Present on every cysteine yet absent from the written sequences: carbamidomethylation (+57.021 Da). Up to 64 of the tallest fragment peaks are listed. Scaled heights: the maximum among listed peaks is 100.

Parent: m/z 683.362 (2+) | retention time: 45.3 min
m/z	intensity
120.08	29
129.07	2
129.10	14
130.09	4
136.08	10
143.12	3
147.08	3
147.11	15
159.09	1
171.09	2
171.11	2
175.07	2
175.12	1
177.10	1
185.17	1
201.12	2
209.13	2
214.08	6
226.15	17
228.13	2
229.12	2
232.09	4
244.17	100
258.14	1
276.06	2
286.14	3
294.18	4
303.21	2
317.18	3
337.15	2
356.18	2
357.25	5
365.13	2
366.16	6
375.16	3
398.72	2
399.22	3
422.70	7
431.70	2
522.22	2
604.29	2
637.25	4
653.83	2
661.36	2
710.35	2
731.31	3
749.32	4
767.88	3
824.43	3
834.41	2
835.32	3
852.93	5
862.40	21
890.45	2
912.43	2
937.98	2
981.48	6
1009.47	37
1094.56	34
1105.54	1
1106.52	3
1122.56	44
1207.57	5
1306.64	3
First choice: RDENFSLFIPK, probability 99%
Modified residues: none; Share of listed intensity explained: 76%; Bonds covered: 5 of 10; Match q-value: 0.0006; Stretches of unproven order: R1-S6
Matched peaks: 120.08 imm(F), 129.10 y1-H2O, 130.09 y1-NH3, 147.11 y1, 201.12 internal SL, 226.15 y2-H2O, 244.17 y2, 357.25 y3, 366.16 b6-H2O++, 375.16 b6++, 422.70 b7-H2O++, 431.70 b7++, 731.31 b6-H2O, 749.32 b6, 834.41 a7, 862.40 b7, 981.48 a8, 1009.47 b8, 1094.56 a9, 1105.54 b9-NH3, 1122.56 b9
Likely co-fragmented peptide: SSGLGIDIVTSEQMNVDRK (3+), giving 175.07 b2, 232.09 b3, 303.21 y2, 890.45 y7, 1106.52 y9, 1207.57 y10, 1306.64 y11

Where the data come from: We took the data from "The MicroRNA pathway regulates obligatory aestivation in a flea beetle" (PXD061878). The sample was obtained from Psylliodes chrysocephalus. Cleaved with trypsin. Acquired on Q Exactive with HCD.